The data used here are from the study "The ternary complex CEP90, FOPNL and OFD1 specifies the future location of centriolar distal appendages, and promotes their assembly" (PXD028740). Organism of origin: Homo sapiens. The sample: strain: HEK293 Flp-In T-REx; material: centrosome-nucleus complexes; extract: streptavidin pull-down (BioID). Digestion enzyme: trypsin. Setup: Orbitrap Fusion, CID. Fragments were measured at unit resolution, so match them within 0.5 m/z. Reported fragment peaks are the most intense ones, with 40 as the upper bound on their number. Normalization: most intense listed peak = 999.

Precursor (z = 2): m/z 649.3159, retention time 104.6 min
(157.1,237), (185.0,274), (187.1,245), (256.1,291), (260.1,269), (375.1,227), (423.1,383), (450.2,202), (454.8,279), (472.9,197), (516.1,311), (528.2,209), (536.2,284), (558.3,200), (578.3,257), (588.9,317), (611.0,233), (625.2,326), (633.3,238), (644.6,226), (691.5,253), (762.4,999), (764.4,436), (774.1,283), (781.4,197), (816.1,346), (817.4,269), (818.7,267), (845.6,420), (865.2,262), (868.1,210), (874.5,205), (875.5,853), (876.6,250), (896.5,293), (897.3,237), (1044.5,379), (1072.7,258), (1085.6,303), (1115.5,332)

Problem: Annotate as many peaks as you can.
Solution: 578.3 -> y4, 691.5 -> y5, 762.4 -> y6, 875.5 -> y7, 260.1 -> b3, 423.1 -> b4, 536.2 -> b5, 185.0 -> b2-H2O, 876.6 -> y7 isotope

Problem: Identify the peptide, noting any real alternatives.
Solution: SDGYLALWNMK
Conf.: high

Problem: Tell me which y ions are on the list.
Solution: y4, y5, y6 and y7.

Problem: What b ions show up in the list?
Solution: b3, b4 and b5.